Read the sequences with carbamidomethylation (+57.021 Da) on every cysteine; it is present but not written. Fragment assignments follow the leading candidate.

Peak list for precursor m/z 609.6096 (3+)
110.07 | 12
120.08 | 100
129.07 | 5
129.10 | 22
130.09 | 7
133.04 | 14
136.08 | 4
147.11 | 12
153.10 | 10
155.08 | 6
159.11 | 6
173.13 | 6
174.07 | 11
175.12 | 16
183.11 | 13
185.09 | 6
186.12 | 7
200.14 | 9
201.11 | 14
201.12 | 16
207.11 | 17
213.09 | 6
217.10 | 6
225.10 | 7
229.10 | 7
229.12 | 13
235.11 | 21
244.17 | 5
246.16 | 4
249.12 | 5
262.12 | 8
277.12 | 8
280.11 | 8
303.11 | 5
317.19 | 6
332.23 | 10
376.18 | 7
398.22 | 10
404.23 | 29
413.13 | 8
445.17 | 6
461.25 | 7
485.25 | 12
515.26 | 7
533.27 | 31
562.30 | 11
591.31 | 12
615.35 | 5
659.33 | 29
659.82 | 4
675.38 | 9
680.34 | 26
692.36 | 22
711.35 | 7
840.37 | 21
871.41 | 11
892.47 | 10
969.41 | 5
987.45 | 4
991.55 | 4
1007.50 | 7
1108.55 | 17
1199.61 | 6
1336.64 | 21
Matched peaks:
175.12 y1
246.16 y2
317.19 y3
404.23 y4
533.27 y5
680.34 y6
840.37 y7
969.41 y8
398.22 b3
485.25 b4
711.35 b6
987.45 b8
515.26 y5-H2O
110.07 imm(H)
120.08 imm(F)
133.04 imm(C(cam))
Candidates, best first:
  LFHSPEFECFESAAR	0.99
Precursor mass error: -1.3 ppm
Explained intensity: 39%
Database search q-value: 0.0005
Taxon: Spodoptera frugiperda
Neutral mass: 1825.807 Da

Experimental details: Species listed for the study: Spodoptera frugiperda and Trichoplusia ni. Sample details: strain: Sf21; material: cells; extract: tryptic peptides, high pH reversed-phase prefractionated; method: MaxQuant Andromeda peak list, HCD FTMS. Digestion: trypsin. Fragment peaks have been charge-reduced to 1+ wherever their charge could be determined.